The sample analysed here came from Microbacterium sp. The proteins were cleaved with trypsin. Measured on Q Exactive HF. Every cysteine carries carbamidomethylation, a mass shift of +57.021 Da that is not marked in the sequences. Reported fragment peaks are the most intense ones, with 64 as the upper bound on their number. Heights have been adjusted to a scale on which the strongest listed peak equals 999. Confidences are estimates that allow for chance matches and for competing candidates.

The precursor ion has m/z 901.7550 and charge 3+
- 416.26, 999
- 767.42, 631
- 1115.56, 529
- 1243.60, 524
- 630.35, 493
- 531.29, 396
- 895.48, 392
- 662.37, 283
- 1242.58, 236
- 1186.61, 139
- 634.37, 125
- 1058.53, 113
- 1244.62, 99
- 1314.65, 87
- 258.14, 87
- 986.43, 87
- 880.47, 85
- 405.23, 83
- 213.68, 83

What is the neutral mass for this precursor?
(m/z − 1.00728) × 3 = 2702.243 Da.

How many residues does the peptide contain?
Number of residues: 26.

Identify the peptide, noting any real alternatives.
SAVGPIHFACSDM(ox)AGAGYQHVDGAIR
Estimated confidence: high

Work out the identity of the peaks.
b3 (258.14) | y4 (416.26) | y5 (531.29) | y6 (630.35) | a7 (634.37) | b7 (662.37) | y7 (767.42) | b9 (880.47) | y8 (895.48) | y9 (1058.53) | y10 (1115.56) | y11 (1186.61) | b12 (1242.58) | y12 (1243.60) | y13 (1314.65)

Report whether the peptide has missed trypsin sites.
None were missed.

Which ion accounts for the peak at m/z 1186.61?
m/z 1186.61 is due to y11, that is, the last 11 residues (AGYQHVDGAIR), charge 1+.